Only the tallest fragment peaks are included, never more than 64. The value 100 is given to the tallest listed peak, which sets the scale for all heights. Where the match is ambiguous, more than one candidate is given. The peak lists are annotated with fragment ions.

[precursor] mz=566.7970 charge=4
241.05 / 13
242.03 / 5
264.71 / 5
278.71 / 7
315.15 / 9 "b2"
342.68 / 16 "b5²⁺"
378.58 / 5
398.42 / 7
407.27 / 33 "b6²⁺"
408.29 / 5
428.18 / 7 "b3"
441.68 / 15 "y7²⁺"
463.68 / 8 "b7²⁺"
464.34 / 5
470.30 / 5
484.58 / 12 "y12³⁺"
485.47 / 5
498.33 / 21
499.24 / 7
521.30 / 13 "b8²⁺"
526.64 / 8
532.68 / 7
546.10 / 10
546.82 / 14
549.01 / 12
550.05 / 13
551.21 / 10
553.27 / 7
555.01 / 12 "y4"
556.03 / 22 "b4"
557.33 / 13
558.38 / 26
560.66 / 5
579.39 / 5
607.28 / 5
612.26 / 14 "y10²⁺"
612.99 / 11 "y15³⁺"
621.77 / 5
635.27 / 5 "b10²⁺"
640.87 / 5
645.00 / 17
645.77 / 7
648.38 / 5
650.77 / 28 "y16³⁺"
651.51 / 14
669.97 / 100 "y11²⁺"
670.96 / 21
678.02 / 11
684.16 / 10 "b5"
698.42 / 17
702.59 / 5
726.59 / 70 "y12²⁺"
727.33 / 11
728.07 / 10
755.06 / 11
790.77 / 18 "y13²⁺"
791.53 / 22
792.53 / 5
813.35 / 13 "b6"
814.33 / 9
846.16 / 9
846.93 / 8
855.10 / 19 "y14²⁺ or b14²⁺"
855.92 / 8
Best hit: (cam)-TRLQQELDDLLVDLDHQR
Assignment confidence: 75%

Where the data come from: Digested with trypsin. MS/MS fragmentation: CID. Fragment m/z values are accurate only to about 0.5.